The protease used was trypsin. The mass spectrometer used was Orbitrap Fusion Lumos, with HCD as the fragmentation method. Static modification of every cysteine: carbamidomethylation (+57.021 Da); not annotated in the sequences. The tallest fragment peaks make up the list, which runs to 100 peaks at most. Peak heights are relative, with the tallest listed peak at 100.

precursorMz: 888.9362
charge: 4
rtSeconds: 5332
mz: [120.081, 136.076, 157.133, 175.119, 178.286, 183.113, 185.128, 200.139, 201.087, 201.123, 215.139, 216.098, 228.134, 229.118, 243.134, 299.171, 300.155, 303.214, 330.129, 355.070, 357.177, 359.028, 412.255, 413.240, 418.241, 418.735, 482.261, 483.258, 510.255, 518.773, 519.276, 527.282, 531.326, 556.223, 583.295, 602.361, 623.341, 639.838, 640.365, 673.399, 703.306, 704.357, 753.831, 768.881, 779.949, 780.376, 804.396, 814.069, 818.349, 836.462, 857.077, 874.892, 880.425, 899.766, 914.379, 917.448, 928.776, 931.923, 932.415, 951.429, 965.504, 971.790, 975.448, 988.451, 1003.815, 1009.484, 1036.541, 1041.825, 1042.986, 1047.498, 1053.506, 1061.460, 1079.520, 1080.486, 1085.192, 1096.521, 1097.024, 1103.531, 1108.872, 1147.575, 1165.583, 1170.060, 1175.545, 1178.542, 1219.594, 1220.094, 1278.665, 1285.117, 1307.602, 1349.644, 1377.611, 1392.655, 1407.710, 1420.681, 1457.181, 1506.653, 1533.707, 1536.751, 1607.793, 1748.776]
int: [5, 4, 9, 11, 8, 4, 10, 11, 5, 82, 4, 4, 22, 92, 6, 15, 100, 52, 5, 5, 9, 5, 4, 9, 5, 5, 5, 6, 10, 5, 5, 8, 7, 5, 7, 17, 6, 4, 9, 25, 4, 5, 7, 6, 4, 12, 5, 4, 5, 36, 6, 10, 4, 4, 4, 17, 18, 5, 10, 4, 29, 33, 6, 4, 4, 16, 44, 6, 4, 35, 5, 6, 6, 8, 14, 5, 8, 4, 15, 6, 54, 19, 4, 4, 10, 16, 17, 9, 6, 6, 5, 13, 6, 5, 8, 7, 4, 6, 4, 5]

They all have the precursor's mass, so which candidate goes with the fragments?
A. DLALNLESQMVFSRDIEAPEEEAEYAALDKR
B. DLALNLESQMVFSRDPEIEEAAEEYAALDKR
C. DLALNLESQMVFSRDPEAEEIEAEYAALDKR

C

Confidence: 0.99
Assignments:
175.119 → y1
303.214 → y2
418.241 → y3
531.326 → y4
602.361 → y5
673.399 → y6
836.462 → y7
418.735 → y7^2+
965.504 → y8
483.258 → y8^2+
1036.541 → y9
518.773 → y9^2+
1165.583 → y10
583.295 → y10^2+
1278.665 → y11
639.838 → y11^2+
1407.710 → y12
704.357 → y12^2+
1536.751 → y13
768.881 → y13^2+
1607.793 → y14
804.396 → y14^2+
917.448 → y16^2+
1096.521 → y19^2+
1170.060 → y20^2+
780.376 → y20^3+
1219.594 → y21^2+
1285.117 → y22^2+
857.077 → y22^3+
899.766 → y23^3+
1392.655 → y24^2+
928.776 → y24^3+
1457.181 → y25^2+
971.790 → y25^3+
1009.484 → y26^3+
1047.498 → y27^3+
1085.192 → y28^3+
1108.872 → y29^3+
229.118 → b2
300.155 → b3
413.240 → b4
527.282 → b5
640.365 → b6
1147.575 → y10-H2O
510.255 → b5-NH3
623.341 → b6-NH3
201.123 → a2
157.133 → int(LA-CO)
185.128 → int(LA)
200.139 → int(LN-CO)
201.087 → int(EA)
215.139 → int(LE-CO)
216.098 → int(SQ)
228.134 → int(LN)
243.134 → int(LE)
299.171 → int(ALN)
330.129 → int(EAE)
357.177 → int(NLE)
412.255 → int(LALN)
556.223 → int(PEAEE)
120.081 → Imm-F
136.076 → Imm-Y
519.276 → y9^2+ iso1
1097.024 → y19^2+ iso1
1220.094 → y21^2+ iso1